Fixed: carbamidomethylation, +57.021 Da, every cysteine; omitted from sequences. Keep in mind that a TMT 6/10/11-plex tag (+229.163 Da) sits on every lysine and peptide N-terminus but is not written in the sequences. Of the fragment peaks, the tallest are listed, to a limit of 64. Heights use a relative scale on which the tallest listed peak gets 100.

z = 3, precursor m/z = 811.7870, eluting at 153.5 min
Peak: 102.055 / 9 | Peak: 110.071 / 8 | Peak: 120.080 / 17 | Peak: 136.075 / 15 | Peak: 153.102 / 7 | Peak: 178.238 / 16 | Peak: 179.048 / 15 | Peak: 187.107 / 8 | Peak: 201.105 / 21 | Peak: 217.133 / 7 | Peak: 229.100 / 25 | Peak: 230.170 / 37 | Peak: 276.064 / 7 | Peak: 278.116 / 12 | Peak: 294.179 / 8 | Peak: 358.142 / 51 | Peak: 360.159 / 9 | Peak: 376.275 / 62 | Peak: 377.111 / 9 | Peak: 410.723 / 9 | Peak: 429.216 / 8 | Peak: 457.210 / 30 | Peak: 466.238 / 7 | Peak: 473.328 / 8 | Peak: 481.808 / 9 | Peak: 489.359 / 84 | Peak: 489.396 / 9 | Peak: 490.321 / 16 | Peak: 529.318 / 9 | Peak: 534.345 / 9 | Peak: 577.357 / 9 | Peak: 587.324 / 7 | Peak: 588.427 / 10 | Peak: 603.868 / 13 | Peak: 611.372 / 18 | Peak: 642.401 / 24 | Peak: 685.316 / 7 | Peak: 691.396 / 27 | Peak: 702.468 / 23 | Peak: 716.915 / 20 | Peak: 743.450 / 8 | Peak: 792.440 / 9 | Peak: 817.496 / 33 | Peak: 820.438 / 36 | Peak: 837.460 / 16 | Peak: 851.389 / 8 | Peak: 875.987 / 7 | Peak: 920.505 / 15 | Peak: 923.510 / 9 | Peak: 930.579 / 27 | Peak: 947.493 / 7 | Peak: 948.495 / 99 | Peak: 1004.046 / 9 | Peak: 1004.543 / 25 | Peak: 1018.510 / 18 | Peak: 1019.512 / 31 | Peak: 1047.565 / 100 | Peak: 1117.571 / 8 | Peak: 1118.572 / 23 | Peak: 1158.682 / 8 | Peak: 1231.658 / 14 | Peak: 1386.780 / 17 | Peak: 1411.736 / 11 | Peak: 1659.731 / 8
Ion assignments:
  376.275 y1 +K
  489.359 y2 +I
  588.427 y3 +V
  702.468 y4 +N
  817.496 y5 +D
  930.579 y6 +I
  1158.682 y8 +EV
  1386.780 y10 +PM
  490.321 b2 +FI
  577.357 b3 +S
  691.396 b4 +N
  820.438 b5 +E
  948.495 b6 +Q
  1047.565 b7 +V
  792.440 a5
  920.505 a6
  201.105 internal PM-CO
  229.100 internal PM
  358.142 internal PME
  360.159 internal MEV
  457.210 internal VPME
  102.055 E immonium
  120.080 F immonium
  230.170 tag ion
Match: FISNEQVPMEVIDNVIK
Certainty: 0.99
Mods: only the fixed ones
Chemical formula: C104[13C]8H183N23[15N]2O32S
Calculated monoisotopic mass: 2432.3391 Da
Precursor error: +0.0 ppm
Intensity explained: 62%
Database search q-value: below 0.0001
Organism: Felis catus
Stretches of unproven order: F1-I2, P8-M9, E10-V11

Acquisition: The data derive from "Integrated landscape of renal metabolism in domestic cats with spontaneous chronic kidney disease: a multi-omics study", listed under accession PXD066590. Source organism: Felis catus. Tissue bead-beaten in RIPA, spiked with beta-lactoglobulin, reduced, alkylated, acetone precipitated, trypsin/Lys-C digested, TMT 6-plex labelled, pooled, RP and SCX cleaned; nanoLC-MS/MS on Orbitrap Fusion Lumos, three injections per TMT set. Recorded for this sample: material: kidney cortex. Digest: trypsin. Instrument = Orbitrap Fusion Lumos.